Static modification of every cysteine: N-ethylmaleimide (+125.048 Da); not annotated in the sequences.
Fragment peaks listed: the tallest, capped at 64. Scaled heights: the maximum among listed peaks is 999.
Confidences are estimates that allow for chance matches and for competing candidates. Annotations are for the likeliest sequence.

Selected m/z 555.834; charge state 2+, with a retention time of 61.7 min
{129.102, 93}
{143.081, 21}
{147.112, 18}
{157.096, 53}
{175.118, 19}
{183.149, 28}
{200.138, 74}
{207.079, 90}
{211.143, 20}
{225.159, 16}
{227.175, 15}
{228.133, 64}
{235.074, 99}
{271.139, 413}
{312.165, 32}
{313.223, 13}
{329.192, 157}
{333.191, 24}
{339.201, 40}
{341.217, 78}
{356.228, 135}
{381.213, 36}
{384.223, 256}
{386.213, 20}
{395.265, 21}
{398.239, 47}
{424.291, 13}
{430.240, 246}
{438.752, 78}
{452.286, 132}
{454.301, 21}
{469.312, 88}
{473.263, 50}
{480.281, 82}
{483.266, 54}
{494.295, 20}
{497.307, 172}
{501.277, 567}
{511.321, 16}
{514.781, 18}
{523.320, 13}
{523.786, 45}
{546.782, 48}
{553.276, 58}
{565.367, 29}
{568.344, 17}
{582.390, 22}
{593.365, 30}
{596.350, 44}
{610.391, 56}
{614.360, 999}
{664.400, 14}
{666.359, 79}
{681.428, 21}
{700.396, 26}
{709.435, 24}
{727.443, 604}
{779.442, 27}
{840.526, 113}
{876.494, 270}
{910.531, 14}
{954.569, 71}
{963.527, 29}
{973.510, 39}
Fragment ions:
a2	129.10
b2	157.10
y1	175.12
int NL-CO	200.14
int LL	227.18
int NL	228.13
b3	271.14
y3-NH3	312.17
y3	329.19
int NLL	341.22
a4	356.23
b4	384.22
y4	430.24
int NLLI	454.30
a5	469.31
b5-NH3	480.28
y5-H2O	483.27
b5	497.31
y5	501.28
b6-NH3	593.37
y6-H2O	596.35
b6	610.39
y6	614.36
b7-NH3	664.40
b7	681.43
y7-H2O	709.44
y7	727.44
y8	840.53
y9	954.57
Peptide matches:
- GVNLLIATPGR (confidence 99%)
Modified residues: none
Calculated monoisotopic mass: 1109.6557 Da
Intensity explained: 75%
Bond coverage: 8 of 10
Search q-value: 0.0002
Order taken from the database: G1-V2, P9-G10

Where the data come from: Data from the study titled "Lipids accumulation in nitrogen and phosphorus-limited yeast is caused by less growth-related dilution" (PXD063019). The study's record names Yarrowia lipolytica and Rhodotorula toruloides. The sample: strain: IFO0880; material: cells; method: label-free data-dependent acquisition, Orbitrap Fusion Lumos. enzyme=trypsin. Fragmentation: HCD.